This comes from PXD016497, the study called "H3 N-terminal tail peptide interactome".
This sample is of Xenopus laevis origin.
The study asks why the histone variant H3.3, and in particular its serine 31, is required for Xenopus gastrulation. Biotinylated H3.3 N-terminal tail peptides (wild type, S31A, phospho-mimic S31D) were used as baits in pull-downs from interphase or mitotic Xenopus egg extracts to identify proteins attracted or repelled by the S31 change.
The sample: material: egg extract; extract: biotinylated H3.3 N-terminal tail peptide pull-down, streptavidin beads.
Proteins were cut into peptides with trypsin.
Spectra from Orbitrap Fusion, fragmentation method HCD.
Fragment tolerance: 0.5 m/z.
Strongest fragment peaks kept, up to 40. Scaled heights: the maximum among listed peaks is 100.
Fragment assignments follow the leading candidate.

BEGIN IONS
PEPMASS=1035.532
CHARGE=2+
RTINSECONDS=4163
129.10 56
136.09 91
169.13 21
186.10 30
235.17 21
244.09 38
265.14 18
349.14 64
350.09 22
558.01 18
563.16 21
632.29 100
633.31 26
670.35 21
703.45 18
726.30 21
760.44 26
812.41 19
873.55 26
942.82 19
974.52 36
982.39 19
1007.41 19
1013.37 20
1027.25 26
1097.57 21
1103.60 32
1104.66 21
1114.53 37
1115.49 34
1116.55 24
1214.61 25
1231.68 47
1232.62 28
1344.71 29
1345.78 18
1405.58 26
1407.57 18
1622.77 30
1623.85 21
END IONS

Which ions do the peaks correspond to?
632.29 is y6 | 760.44 is y7 +K | 873.55 is y8 +L | 974.52 is y9 +T | 1103.60 is y10 +E | 1231.68 is y11 +Q | 1344.71 is y12 +I | 1622.77 is y14 +DY | 812.41 is y14²⁺ | 186.10 is b2 +NA | 349.14 is b3 +Y | 563.16 is b5 +VD | 726.30 is b6 +Y | 129.10 is y1-H2O | 1214.61 is y11-NH3 | 169.13 is b2-NH3 | 136.09 is immonium Y | 350.09 is b3 M+1 | 633.31 is y6 M+1 | 1104.66 is y10 M+1 | 1232.62 is y11 M+1 | 1345.78 is y12 M+1 | 1623.85 is y14 M+1

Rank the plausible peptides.
NAYVDYIQETLKPGMTVK - 99%

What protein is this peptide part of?
Cullin-9 (XELAEV_18026429mg, A0A974HIR8), residues 374 to 391; it is shared, with other genes numbering 1.

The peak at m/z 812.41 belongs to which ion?
m/z 812.41, ion y14²⁺, the last 14 residues (DYIQETLKPGMTVK), charge 2+.

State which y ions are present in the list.
y6, y7, y8, y9, y10, y11, y12 and y14.

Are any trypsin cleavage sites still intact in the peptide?
Count: 0.